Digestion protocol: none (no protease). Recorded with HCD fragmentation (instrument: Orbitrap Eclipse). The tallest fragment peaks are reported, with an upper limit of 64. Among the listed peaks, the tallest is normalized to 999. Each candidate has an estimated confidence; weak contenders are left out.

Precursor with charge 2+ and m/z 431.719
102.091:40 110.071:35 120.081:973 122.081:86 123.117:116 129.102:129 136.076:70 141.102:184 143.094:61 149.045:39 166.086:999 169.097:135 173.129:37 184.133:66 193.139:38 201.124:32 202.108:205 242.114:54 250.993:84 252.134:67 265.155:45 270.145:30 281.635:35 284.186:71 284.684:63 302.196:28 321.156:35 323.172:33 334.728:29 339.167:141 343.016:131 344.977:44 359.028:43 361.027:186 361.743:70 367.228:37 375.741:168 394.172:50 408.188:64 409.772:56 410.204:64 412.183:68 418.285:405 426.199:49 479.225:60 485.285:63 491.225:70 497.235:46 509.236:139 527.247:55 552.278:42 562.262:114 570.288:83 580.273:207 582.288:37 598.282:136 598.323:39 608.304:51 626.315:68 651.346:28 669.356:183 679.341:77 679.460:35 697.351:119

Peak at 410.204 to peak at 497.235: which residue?
Gap 87.031: serine (S), residue mass 87.032.

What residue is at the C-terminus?
Phenylalanine, F.

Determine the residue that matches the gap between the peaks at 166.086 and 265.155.
The interval measures 99.069 and matches valine (V), residue mass 99.068.

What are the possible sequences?
  APPGSSTVF (near certain)

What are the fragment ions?
* 166.086 = y1
* 265.155 = y2
* 169.097 = b2
* 323.172 = b4
* 410.204 = b5
* 497.235 = b6
* 598.282 = b7
* 697.351 = b8
* 479.225 = b6-H2O
* 580.273 = b7-H2O
* 679.341 = b8-H2O
* 141.102 = a2
* 570.288 = a7
* 669.356 = a8
* 173.129 = int TV-CO
* 201.124 = int TV
* 242.114 = int PGS
* 252.134 = int PPG
* 339.167 = int PPGS
* 426.199 = int PPGSS
* 527.247 = int PPGSST
* 120.081 = immonium F

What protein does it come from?
Dolichyl-diphosphooligosaccharide--protein glycosyltransferase subunit 2 (RPN2, P04844), residues 2 to 10.

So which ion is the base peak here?
The signal at m/z 166.086 corresponds to y1, namely the last residue (F), charge 1+.

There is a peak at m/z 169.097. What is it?
The ion b2 accounts for m/z 169.097: the first 2 residues (AP), charge 1+.